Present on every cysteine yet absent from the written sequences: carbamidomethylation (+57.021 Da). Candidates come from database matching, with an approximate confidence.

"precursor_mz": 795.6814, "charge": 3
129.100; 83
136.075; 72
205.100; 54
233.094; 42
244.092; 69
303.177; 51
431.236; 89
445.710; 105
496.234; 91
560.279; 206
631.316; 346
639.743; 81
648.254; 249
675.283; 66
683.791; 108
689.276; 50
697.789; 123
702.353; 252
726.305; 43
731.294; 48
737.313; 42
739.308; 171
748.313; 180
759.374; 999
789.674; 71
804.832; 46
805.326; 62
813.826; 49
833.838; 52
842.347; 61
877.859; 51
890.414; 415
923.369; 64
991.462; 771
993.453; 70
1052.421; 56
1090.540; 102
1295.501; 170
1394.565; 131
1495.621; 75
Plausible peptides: {"YKDSNEGEQ(deam)NEVTMGAAEQQR": 0.90}
PTMs: deamidation on Q9 | Molecular formula: C95H149N29O41S | Monoisotopic mass: 2384.0186 Da | Intensity explained: 93% | Backbone bonds with an ion: 12 of 20 | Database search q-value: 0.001 | From protein: Pre-mRNA-splicing factor ATP-dependent RNA helicase-like protein cdc28 (cdc28, Q10752) | Protein positions: 328-348 | Protein's organism: Schizosaccharomyces pombe | Residues whose order the peaks leave open: Y1-E6, G7-E8, N10-E11, Q20-R21
Assigned peaks: 136.075 is immonium Y | 205.100 is internal TM-CO | 233.094 is internal TM | 244.092 is internal NE | 303.177 is y2 | 431.236 is y3 | 445.710 is y8(2+) | 496.234 is y9(2+) | 560.279 is y4 | 631.316 is y5 | 639.743 is b11-NH3(2+) | 648.254 is b11(2+) | 689.276 is b12-NH3(2+) | 697.789 is b12(2+) | 702.353 is y6 | 737.313 is b6 | 739.308 is b13-H2O(2+) | 748.313 is b13(2+) | 759.374 is y7 | 789.674 is precursor-H2O(3+) | 804.832 is b14-H2O(2+) | 805.326 is b14-NH3(2+) | 813.826 is b14(2+) | 833.838 is b15-NH3(2+) | 842.347 is b15(2+) | 877.859 is b16(2+) | 890.414 is y8 | 923.369 is b8 | 991.462 is y9 | 1052.421 is b9 | 1090.540 is y10 | 1295.501 is b11 | 1394.565 is b12 | 1495.621 is b13

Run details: This sample is of Schizosaccharomyces pombe origin. Sample conditions: strain: h- cwf28-TAP::KanMX4; genotype: Cwf28 C-terminally TAP-tagged; material: tandem affinity purification eluate from cells; treatment: bait: Cwf28-TAP; medium: YE + 5S, 32 °C; extract: tandem affinity purification, tryptic digest. Proteolytic enzyme: trypsin. Data were collected with HCD fragmentation on LTQ Orbitrap Elite.